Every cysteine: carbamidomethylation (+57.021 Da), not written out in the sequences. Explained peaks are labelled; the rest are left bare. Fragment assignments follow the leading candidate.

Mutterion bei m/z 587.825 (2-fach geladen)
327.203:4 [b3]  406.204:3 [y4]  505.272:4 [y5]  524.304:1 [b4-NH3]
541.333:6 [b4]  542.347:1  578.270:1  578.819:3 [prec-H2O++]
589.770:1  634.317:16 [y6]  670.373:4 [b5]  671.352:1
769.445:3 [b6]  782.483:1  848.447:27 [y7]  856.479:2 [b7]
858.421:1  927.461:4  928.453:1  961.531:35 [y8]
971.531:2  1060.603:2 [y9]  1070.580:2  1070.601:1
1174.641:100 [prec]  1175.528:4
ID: NVIK[hydroxyisobutyryl]EVSGSR
Certainty: good
Next best: -
Monoisotopic mass: 1173.6354 Da | From protein: Gasdermin-D (Gsdmd, Q9D8T2) | Position in protein: 11-20 | Neutral mass: 1173.635 Da

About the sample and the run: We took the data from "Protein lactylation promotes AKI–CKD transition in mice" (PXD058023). Taxon: Mus musculus. Experimental condition: material: kidney. The protein sample was treated with trypsin for digestion. Measurements were performed with timsTOF Pro as the instrument. Fragment m/z values are singly charged equivalents where a charge could be assigned, and as recorded otherwise.